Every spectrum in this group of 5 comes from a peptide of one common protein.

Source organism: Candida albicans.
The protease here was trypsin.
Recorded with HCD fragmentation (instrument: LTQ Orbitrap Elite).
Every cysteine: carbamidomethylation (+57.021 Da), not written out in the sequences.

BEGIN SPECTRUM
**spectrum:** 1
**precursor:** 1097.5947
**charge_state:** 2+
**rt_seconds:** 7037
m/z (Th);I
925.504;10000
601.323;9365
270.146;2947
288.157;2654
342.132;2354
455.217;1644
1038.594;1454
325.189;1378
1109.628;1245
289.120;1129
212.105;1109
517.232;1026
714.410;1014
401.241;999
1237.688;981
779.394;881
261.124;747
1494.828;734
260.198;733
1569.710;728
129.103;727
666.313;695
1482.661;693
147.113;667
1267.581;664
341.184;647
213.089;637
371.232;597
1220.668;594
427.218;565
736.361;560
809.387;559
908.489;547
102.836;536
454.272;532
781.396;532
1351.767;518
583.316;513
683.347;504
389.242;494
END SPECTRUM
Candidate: SSIIANNGSIQALPNIPDEIK (confidence 99%)
Annotation: y8 at 925.504 | y5 at 601.323 | b3-H2O at 270.146 | b3 at 288.157 | PDE internal at 342.132 | IPDE internal at 455.217 | y9 at 1038.594 | LPN internal at 325.189 | y10 at 1109.628 | PN internal at 212.105 | y6 at 714.410 | b4 at 401.241 | y11 at 1237.688 | y14 at 1494.828 | y2 at 260.198 | y1-H2O at 129.103 | PNIPDE internal at 666.313 | y1 at 147.113 | PD internal at 213.089 | y3-H2O at 371.232 | y11-NH3 at 1220.668 | b5-H2O at 454.272 | y5-H2O at 583.316 | b7-NH3 at 683.347 | y3 at 389.242

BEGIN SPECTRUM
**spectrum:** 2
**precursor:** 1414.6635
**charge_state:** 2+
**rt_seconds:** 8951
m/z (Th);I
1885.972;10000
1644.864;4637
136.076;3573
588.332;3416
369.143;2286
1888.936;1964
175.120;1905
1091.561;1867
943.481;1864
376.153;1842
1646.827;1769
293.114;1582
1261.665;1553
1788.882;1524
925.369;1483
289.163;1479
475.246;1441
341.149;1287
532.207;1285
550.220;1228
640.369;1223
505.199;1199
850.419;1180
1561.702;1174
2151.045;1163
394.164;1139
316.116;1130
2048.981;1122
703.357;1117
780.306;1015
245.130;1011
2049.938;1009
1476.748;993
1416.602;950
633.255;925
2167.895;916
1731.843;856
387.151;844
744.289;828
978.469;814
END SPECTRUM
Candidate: EEGAYETYPGSPASQGLLQFDLWNR (confidence 99%)
Annotation: y17 at 1885.972 | y14 at 1644.864 | imm. Y at 136.076 | y4 at 588.332 | b4-H2O at 369.143 | y1 at 175.120 | y8 at 1091.561 | y17^2 at 943.481 | YET-H2O internal at 376.153 | YE internal at 293.114 | y10 at 1261.665 | y16 at 1788.882 | b8-H2O at 925.369 | y2 at 289.163 | y3 at 475.246 | b5-H2O at 532.207 | b5 at 550.220 | y6 at 850.419 | YET internal at 394.164 | b3 at 316.116 | y18 at 2048.981 | y5 at 703.357 | b7 at 780.306 | y12 at 1476.748 | b4 at 387.151 | y7 at 978.469

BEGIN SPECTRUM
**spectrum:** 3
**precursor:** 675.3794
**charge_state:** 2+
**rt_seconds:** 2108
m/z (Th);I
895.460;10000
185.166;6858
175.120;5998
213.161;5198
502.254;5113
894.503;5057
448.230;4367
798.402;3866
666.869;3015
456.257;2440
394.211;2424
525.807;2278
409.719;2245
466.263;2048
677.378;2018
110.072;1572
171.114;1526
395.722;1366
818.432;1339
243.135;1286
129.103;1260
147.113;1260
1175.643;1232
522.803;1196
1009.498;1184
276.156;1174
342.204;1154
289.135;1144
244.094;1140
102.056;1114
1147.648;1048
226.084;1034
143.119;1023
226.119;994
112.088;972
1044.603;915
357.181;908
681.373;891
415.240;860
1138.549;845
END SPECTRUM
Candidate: VAERPQHLIMR (confidence 99%)
Annotation: y1 at 175.120 | y7 at 894.503 | parent-NH3^2 at 666.869 | b4 at 456.257 | y8^2 at 525.807 | b7^2 at 409.719 | b8^2 at 466.263 | imm. H at 110.072 | b2 at 171.114 | b7 at 818.432 | b10 at 1175.643 | b9^2 at 522.803 | y2-NH3 at 289.135 | imm. E at 102.056 | a10 at 1147.648 | a2 at 143.119 | imm. R-NH3 at 112.088 | b9 at 1044.603 | b6 at 681.373
Looks chimeric with: VLENPPAQPEEK (2+), giving y1 at 147.113 | b2 at 213.161 | y2 at 276.156 | b3 at 342.204 | y4 at 502.254 | y7 at 798.402 | y8 at 895.460 | y9 at 1009.498 | y10 at 1138.549

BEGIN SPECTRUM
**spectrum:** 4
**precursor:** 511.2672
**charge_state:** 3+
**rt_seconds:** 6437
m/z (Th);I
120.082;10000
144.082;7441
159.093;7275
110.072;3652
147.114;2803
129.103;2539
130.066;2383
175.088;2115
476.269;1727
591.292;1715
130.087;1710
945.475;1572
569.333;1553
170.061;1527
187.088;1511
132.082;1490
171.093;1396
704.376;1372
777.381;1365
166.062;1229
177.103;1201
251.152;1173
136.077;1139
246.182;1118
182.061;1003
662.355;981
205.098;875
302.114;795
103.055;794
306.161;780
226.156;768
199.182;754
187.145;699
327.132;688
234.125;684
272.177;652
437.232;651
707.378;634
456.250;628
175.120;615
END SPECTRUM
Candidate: KPTELWDWDTLK (confidence 99%)
Annotation: imm. W at 159.093 | y1 at 147.114 | y1-H2O at 129.103 | y4 at 476.269 | y1-NH3 at 130.087 | b5 at 569.333 | y6 at 777.381 | y5 at 662.355 | b2 at 226.156 | b4 at 456.250

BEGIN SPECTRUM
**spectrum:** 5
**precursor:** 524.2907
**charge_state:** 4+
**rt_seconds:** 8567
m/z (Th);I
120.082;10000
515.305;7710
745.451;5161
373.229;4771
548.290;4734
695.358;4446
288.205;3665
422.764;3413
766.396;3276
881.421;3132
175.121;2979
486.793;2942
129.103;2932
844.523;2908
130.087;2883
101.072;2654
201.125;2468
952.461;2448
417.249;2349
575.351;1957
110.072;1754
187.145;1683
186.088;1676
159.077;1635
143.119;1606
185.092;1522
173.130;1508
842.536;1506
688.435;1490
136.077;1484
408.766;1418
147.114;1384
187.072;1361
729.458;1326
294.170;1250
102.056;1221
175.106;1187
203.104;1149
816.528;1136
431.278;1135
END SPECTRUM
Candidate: HRPIALGVQGLADAFMELR (confidence 99%)
Annotation: imm. F at 120.082 | b10^2 at 515.305 | b7 at 745.451 | b7^2 at 373.229 | y4 at 548.290 | y5 at 695.358 | y2 at 288.205 | b8^2 at 422.764 | y6 at 766.396 | y7 at 881.421 | y1 at 175.121 | b9^2 at 486.793 | b8 at 844.523 | imm. Q at 101.072 | y8 at 952.461 | y3 at 417.249 | b5 at 575.351 | imm. H at 110.072 | QG internal at 186.088 | AD-CO internal at 159.077 | b6 at 688.435 | AD internal at 187.072 | b2 at 294.170 | imm. E at 102.056 | a8 at 816.528

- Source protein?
  Ribonucleoside-diphosphate reductase (RNR1, Q5A0N3).

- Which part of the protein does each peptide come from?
  VAERPQHLIMR (163-173), HRPIALGVQGLADAFMELR (501-519), EEGAYETYPGSPASQGLLQFDLWNR (552-576), KPTELWDWDTLK (577-588), SSIIANNGSIQALPNIPDEIK (660-680).

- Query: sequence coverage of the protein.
  88 of 854 residues covered (10%).